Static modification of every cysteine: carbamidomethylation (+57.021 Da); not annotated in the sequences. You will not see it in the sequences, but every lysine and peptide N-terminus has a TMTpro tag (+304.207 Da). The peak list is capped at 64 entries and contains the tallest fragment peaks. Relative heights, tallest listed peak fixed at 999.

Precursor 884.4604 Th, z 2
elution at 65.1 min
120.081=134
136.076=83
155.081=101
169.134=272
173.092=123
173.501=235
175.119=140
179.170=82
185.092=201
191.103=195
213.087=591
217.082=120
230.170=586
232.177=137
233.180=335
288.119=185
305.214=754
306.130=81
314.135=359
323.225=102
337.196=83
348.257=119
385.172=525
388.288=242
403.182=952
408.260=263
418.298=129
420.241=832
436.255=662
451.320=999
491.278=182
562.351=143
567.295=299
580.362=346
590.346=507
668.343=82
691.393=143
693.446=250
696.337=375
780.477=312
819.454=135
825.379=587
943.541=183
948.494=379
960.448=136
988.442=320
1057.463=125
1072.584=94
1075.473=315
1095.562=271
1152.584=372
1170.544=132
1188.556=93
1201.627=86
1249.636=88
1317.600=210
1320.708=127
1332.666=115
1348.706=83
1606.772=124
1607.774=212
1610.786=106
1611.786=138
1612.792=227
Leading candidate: MMEEYSLEK
Conf.: 99%
Calculated monoisotopic mass: 1766.9080 Da; Precursor mass error: -1.0 ppm; Explained intensity: 41%; Cleavages seen: 8 of 8; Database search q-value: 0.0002; Source protein: Voltage-dependent P/Q-type calcium channel subunit alpha-1A (Cacna1a, P54282); Protein positions: 1472-1480
Ions assigned:
120.081=134 (none)
136.076=83 (Y immonium)
155.081=101 (none)
169.134=272 (none)
173.092=123 (none)
173.501=235 (none)
175.119=140 (none)
179.170=82 (none)
185.092=201 (none)
191.103=195 (none)
213.087=591 (none)
217.082=120 (none)
230.170=586 (none)
232.177=137 (none)
233.180=335 (none)
288.119=185 (none)
305.214=754 (whole tag)
306.130=81 (none)
314.135=359 (none)
323.225=102 (none)
337.196=83 (none)
348.257=119 (none)
385.172=525 (none)
388.288=242 (none)
403.182=952 (none)
408.260=263 (a1)
418.298=129 (none)
420.241=832 (none)
436.255=662 (b1)
451.320=999 (y1)
491.278=182 (none)
562.351=143 (y2-H2O)
567.295=299 (b2)
580.362=346 (y2)
590.346=507 (none)
668.343=82 (a3)
691.393=143 (none)
693.446=250 (y3)
696.337=375 (b3)
780.477=312 (y4)
819.454=135 (none)
825.379=587 (b4)
943.541=183 (y5)
948.494=379 (none)
960.448=136 (a5)
988.442=320 (b5)
1057.463=125 (b6-H2O)
1072.584=94 (y6)
1075.473=315 (b6)
1095.562=271 (none)
1152.584=372 (none)
1170.544=132 (b7-H2O)
1188.556=93 (b7)
1201.627=86 (y7)
1249.636=88 (none)
1317.600=210 (b8)
1320.708=127 (none)
1332.666=115 (y8)
1348.706=83 (none)
1606.772=124 (none)
1607.774=212 (none)
1610.786=106 (none)
1611.786=138 (none)
1612.792=227 (none)

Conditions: Sampled organism(s): Rattus norvegicus. The sample: material: whole brain. Enzyme: trypsin. The instrument in this experiment was Orbitrap Fusion; ions were fragmented by HCD.